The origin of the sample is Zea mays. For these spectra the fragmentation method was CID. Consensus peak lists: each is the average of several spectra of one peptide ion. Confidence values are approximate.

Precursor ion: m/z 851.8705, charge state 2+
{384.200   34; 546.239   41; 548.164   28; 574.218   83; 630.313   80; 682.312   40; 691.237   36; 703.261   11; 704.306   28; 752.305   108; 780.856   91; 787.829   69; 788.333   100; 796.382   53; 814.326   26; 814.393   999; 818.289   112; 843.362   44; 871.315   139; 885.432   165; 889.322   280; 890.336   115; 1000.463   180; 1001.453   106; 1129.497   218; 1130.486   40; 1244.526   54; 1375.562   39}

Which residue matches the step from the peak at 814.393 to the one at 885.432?
It works out to 71.039, which fits alanine (A) (residue mass 71.037).

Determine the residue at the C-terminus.
That is lysine (K).

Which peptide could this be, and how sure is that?
GAAAGMDEDAPSGGSGAGPK
ID confidence: very strong

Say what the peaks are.
y8 630.313
y10 814.393
y11 885.432
y12 1000.463
y13 1129.497
y14 1244.526
y15 1375.562
y17^2 752.305
y18^2 787.829
b7 574.218
b8 703.261
b9 818.289
b10 889.322
y10-H2O 796.382
b10-H2O 871.315
y18^2 M+1 788.333
b10 M+1 890.336
y12 M+1 1001.453
y13 M+1 1130.486

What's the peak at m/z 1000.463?
The signal at m/z 1000.463 corresponds to y12, namely the last 12 residues (DAPSGGSGAGPK), charge 1+.

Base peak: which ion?
Assignment for m/z 814.393: y10, i.e. the last 10 residues (PSGGSGAGPK), charge 1+.

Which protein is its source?
Heat shock 70 kDa protein (HSP70, P11143), residues 621 to 640.

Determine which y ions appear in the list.
y8, y10, y11, y12, y13, y14, y15, y17 and y18.